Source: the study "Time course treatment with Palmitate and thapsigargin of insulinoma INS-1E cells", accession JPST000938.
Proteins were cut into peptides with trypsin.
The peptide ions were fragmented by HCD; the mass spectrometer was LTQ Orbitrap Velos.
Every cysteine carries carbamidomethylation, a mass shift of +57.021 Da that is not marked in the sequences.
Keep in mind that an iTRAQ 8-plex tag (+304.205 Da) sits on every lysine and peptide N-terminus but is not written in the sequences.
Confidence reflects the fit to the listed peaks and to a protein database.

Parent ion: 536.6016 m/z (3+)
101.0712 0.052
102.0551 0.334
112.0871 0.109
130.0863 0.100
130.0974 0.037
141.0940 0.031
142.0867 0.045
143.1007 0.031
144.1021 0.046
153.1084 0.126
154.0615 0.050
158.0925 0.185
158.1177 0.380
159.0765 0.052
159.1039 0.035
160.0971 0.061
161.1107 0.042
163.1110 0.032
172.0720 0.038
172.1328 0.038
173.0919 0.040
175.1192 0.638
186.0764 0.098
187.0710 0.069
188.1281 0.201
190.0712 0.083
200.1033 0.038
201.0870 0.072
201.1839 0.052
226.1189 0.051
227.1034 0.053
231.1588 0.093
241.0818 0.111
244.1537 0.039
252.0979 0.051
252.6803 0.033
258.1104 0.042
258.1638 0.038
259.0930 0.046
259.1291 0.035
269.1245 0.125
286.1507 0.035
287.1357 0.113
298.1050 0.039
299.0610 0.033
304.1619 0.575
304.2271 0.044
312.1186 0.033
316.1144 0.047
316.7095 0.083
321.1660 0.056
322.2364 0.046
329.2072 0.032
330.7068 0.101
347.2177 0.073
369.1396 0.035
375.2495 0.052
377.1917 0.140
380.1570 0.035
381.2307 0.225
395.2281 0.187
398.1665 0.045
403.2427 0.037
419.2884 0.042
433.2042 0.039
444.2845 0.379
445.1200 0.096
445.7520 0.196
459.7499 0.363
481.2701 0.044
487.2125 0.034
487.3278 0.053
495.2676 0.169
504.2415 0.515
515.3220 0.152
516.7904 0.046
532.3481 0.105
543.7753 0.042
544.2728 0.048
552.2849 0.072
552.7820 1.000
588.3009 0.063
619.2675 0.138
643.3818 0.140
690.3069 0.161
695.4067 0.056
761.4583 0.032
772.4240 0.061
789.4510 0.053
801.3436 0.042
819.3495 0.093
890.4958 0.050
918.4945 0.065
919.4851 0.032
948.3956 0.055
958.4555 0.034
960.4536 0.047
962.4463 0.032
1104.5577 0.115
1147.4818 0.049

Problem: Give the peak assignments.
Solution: y1 +R = 175.12 | y2 +E = 304.16 | y3 +E = 433.20 | y4 +A = 504.24 | y5 +D = 619.27 | y6 +A = 690.31 | y7 +E = 819.35 | y8 +E = 948.40 | y10 +AQ = 1147.48 | b1²⁺ +R = 231.16 | b2 +A = 532.35 | b3²⁺ +Q = 330.71 | b4 +E = 789.45 | b4²⁺ = 395.23 | b5 +E = 918.49 | b5²⁺ = 459.75 | b6²⁺ +A = 495.27 | b7 +D = 1104.56 | b7²⁺ = 552.78 | b8²⁺ +A = 588.30 | y1-NH3 = 158.09 | y2-H2O = 286.15 | y2-NH3 = 287.14 | y4-NH3 = 487.21 | y7-H2O = 801.34 | b2-NH3 = 515.32 | b2-NH3²⁺ = 258.16 | b3-NH3 = 643.38 | b4-NH3 = 772.42 | b7-H2O²⁺ = 543.78 | b7-NH3²⁺ = 544.27 | a4 = 761.46 | a5 = 890.50 | internal AD-CO = 159.08 | internal EA-CO = 173.09 | internal AD = 187.07 | internal AQ = 200.10 | internal EA = 201.09 | internal EE-H2O = 241.08 | internal QE = 258.11 | internal EE = 259.09 | internal EAD-H2O = 298.11 | internal EAD = 316.11 | imm Q = 101.07 | imm E = 102.06 | imm R-NH3 = 112.09 | b5 isotope = 919.49

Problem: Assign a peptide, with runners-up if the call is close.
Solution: RAQEEADAEER [0.99]

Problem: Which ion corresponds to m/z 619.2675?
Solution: Ion y5 is the peak at m/z 619.2675: the last 5 residues (DAEER), charge 1+.

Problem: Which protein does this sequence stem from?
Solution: Neurosecretory protein VGF (Vgf, P20156, Rattus norvegicus), residues 587 to 597.

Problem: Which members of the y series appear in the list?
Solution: y1, y2, y3, y4, y5, y6, y7, y8 and y10.